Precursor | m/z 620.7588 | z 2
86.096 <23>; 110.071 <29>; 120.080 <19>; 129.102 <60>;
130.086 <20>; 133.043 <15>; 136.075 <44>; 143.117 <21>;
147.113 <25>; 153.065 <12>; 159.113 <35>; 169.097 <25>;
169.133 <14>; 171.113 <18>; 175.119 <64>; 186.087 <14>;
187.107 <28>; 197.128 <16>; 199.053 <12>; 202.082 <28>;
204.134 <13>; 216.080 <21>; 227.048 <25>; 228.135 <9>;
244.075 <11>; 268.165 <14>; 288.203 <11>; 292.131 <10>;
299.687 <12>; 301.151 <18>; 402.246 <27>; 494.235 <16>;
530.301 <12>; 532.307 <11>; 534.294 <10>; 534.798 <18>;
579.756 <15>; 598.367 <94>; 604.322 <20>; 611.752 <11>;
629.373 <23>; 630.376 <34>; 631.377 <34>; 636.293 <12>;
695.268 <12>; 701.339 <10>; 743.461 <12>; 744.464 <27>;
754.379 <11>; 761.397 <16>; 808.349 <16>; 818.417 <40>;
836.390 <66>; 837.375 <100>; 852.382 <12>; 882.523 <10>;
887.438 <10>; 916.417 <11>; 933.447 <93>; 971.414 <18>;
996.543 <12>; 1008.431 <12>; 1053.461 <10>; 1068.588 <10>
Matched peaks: y1 +R = 175.119 | y2 +I = 288.203 | y3 +N = 402.246 | y5 +PV = 598.367 | y5++ = 299.687 | y6 +M[Dioxidation] = 761.397 | y7 +G = 818.417 | y8 +D = 933.447 | y8-NH3 = 916.417 | b2-CH4SO = 244.075 | a1 = 133.043 | precursor-H2O++ = 611.752 | immonium L/I = 86.096
Proposed sequence: C[Carbamidomethyl]M[Oxidation]DGM[Dioxidation]PVNIR (confidence 90%)
Precursor error: -1.3 ppm; Intensity explained: 28%; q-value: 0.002; Residues whose order the peaks leave open: C1-M2, P6-V7

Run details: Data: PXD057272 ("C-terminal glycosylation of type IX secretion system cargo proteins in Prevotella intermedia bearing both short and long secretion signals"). Source species: Prevotella intermedia ATCC 25611 = DSM 20706. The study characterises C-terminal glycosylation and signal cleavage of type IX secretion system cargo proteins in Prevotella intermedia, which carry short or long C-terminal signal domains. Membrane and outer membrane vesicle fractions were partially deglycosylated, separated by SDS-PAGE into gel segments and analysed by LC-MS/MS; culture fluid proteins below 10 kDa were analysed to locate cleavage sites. Recorded for this sample: strain: ATCC 25611; medium: brain-heart infusion and tryptic soy broth with hemin, vitamin K and cysteine; time: 24 h growth. The peptides come from proteins digested with trypsin. Source instrument: Orbitrap Fusion Lumos.